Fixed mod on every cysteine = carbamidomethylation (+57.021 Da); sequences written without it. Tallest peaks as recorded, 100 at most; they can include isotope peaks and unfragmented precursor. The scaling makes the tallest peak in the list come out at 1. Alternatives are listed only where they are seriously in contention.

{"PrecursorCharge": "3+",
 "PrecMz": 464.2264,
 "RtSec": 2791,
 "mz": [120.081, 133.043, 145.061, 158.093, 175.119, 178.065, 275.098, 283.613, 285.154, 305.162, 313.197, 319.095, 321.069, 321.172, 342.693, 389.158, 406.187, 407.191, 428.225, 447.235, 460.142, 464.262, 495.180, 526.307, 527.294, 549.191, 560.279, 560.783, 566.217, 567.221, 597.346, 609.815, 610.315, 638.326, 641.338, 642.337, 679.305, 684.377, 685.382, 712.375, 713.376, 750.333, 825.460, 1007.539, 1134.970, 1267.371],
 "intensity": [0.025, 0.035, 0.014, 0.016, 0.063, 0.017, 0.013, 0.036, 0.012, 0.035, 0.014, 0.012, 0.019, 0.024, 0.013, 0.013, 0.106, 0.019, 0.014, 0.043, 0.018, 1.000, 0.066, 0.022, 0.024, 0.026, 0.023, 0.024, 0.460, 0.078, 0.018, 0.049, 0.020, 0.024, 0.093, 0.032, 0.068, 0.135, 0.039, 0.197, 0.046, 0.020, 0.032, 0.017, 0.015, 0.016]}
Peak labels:
- imm. C(cam), 133.04
- a2, 145.06
- y4-NH3 2+, 275.10
- y4 2+, 283.61
- internal-VNA, 285.15
- internal-GVR, 313.20
- internal-CC, 321.07
- b6 2+, 321.17
- y3-NH3, 389.16
- y3, 406.19
- y3 isotope, 407.19
- b4, 428.23
- b5, 527.29
- y4-NH3, 549.19
- y9 2+, 560.28
- y9 2+ isotope, 560.78
- y4, 566.22
- y4 isotope, 567.22
- y10 2+, 609.82
- y10 2+ isotope, 610.32
- y11 2+, 638.33
- b6, 641.34
- b6 isotope, 642.34
- y5, 679.31
- a7, 684.38
- a7 isotope, 685.38
- b7, 712.38
- b7 isotope, 713.38
- y6, 750.33
- b8, 825.46
Hits:
* DGVRVNALCCRA	99%
Elemental formula: C54H95N21O18S2; Calculated mass: 1389.6605 Da; Matched intensity: 55%; Bond coverage: 9 of 11; From protein: WD repeat-containing protein 26 (LOC113497806, A0A7E5VZ16)

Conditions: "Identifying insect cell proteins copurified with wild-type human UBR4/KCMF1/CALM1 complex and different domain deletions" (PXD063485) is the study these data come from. Sample from Trichoplusia ni. Sample details: strain: High Five cells; material: purified recombinant human UBR4/KCMF1/CALM1 complex with copurified insect proteins; extract: HisTrap affinity and size-exclusion purification. Digestion was done with Asp-N. Spectra were acquired by HCD fragmentation; the instrument was Orbitrap Exploris 480.